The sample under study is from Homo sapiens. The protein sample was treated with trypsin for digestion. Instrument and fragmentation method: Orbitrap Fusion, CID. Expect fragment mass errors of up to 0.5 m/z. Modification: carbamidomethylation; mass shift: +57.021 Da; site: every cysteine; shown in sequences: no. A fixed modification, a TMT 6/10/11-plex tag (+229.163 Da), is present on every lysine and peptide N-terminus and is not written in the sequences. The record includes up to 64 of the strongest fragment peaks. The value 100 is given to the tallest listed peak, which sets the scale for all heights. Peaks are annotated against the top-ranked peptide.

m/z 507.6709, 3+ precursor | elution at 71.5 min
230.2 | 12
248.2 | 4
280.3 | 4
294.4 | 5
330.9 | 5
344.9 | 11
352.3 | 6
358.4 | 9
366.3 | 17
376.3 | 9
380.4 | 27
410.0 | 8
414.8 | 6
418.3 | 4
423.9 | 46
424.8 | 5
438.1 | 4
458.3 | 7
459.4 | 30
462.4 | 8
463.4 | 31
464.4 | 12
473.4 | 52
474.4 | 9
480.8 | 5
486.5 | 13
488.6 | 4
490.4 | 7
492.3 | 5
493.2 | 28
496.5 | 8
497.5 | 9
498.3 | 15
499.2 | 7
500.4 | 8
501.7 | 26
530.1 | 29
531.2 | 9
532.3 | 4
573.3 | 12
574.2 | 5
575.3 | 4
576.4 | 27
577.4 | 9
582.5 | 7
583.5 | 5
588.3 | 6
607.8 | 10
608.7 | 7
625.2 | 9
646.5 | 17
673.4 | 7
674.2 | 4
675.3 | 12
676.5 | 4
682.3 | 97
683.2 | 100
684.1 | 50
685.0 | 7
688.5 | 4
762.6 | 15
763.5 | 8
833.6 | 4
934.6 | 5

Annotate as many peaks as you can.
- 344.9: b2^2+
- 358.4: y1-18
- 376.3: y1
- 380.4: b3^2+
- 423.9: b4^2+
- 463.4: y2
- 464.4: y2 iso1
- 473.4: b5^2+
- 501.7: parent-18^3+
- 530.1: b6^2+
- 576.4: y3
- 577.4: y3 iso1
- 688.5: b2
- 762.6: y5
- 763.5: y5 iso1
- 833.6: y6
- 934.6: y7

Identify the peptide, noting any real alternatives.
KTASVLSK [very strong, 99%]

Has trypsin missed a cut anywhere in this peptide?
1 in total, after K1.